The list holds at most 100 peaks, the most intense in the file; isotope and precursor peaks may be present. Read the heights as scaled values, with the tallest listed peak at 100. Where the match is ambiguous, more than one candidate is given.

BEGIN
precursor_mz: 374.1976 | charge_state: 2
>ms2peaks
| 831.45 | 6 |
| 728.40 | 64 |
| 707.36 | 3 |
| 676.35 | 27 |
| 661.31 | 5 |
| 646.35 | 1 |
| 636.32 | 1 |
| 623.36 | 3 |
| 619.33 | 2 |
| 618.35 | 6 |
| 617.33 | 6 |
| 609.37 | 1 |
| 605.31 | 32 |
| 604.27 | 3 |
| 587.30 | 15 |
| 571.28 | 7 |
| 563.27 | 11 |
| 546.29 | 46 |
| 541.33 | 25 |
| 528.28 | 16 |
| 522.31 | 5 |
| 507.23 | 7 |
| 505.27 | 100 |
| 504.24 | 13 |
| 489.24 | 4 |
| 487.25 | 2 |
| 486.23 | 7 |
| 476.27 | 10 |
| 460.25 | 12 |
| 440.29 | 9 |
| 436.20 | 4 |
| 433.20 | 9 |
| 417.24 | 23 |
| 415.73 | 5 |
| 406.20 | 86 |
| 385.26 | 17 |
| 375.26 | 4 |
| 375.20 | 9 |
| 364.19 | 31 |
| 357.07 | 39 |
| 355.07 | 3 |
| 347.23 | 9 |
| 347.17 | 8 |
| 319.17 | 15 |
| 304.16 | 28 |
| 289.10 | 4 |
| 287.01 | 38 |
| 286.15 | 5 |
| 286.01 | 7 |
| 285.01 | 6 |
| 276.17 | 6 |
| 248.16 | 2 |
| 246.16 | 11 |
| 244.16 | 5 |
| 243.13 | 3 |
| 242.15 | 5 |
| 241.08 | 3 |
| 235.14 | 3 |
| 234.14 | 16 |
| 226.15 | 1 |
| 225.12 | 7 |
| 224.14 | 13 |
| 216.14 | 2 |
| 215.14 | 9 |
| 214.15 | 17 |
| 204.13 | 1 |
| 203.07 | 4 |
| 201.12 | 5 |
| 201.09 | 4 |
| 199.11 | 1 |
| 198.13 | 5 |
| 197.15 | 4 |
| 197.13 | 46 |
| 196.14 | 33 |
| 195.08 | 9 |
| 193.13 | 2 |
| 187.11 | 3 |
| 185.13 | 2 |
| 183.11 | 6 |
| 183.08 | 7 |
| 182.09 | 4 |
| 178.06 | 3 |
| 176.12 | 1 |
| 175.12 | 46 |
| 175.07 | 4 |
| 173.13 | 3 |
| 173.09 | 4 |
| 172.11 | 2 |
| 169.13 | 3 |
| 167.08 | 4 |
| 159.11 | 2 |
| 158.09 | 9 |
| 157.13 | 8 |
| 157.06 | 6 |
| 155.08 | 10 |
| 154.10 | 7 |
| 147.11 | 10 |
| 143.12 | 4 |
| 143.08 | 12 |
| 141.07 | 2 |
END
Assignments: 147.11 [y1 +K]; 234.14 [y2 +S]; 347.23 [y3 +L]; 476.27 [y4 +E]; 605.31 [y5 +E]; 676.35 [y6 +A]; 143.08 [b2 +AA]; 216.14 [y2-H2O]; 587.30 [y5-H2O]
Suggested sequence: AAEELSK
How sure: 0.90
Runners-up: none in contention
Mods: none
Molecular formula: C31H54N8O13
Calculated mass: 746.3810 Da
Intensity explained: 11%
Cleavages seen: 6 of 6
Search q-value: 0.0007
Source protein: Programmed cell death 6-interacting protein (PDCD6IP, Q8WUM4)
Protein positions: 42-48
Observed mass: 746.381 Da
Stretches of unproven order: none

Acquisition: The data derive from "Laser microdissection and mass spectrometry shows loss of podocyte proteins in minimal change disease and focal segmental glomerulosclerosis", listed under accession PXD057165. Taxonomy: Homo sapiens. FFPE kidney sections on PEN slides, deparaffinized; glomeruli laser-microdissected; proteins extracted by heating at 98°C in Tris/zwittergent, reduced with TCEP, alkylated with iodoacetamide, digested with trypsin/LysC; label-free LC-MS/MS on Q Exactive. Proteins were digested with trypsin. The mass spectrometer used for acquisition was Q Exactive.